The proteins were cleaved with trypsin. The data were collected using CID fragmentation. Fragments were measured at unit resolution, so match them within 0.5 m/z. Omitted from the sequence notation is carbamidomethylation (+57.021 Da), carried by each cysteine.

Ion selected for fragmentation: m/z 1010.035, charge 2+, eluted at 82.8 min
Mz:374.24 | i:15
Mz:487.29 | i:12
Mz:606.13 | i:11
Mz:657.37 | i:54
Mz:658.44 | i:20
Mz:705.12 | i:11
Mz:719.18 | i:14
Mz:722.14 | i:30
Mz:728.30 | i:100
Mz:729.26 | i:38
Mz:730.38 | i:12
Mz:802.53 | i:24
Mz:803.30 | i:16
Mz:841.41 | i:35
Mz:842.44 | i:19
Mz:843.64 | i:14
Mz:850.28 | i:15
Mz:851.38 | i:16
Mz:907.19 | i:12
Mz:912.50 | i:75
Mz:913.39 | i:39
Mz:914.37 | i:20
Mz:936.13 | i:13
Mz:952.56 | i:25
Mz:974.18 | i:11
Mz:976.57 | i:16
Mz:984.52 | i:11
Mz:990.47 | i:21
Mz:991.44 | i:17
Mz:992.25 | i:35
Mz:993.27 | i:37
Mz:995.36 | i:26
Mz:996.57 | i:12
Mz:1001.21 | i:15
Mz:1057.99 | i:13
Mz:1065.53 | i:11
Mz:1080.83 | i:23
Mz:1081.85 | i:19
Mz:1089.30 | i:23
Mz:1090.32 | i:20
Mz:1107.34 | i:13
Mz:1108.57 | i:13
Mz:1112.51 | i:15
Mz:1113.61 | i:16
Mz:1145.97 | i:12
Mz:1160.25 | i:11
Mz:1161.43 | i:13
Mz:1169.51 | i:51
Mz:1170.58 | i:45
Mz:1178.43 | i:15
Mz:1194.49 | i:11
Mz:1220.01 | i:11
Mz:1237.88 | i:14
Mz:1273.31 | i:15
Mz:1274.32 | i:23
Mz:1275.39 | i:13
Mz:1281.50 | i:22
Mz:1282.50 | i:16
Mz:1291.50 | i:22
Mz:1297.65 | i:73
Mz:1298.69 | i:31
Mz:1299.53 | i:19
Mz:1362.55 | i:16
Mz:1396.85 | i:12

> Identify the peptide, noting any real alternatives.
MFNDDVQGTVAIAGLLGAVK (prob. 0.99)

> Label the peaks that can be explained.
y4 at 374.24; y5 at 487.29; b5-NH3 at 606.13; y7 at 657.37; y7 iso1 at 658.44; b6-NH3 at 705.12; b6 at 722.14; y8 at 728.30; y8 iso1 at 729.26; y9 at 841.41; y9 iso1 at 842.44; b7 at 850.28; b8 at 907.19; y10 at 912.50; y10 iso1 at 913.39; b10-H2O at 1089.30; b10 at 1107.34; y12 at 1112.51; b11-NH3 at 1161.43; y13 at 1169.51; y13 iso1 at 1170.58; b11 at 1178.43; b12 at 1291.50; y14 at 1297.65; y14 iso1 at 1298.69; b13 at 1362.55; y15 at 1396.85

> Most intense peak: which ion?
The annotation at m/z 728.30 is y8, which stands for the last 8 residues (AGLLGAVK), charge 1+.

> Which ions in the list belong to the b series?
b6, b7, b8, b10, b11, b12 and b13.

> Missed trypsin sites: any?
Missed cleavages: none.

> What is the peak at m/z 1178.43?
m/z 1178.43 is due to b11, that is, the first 11 residues (MFNDDVQGTVA), charge 1+.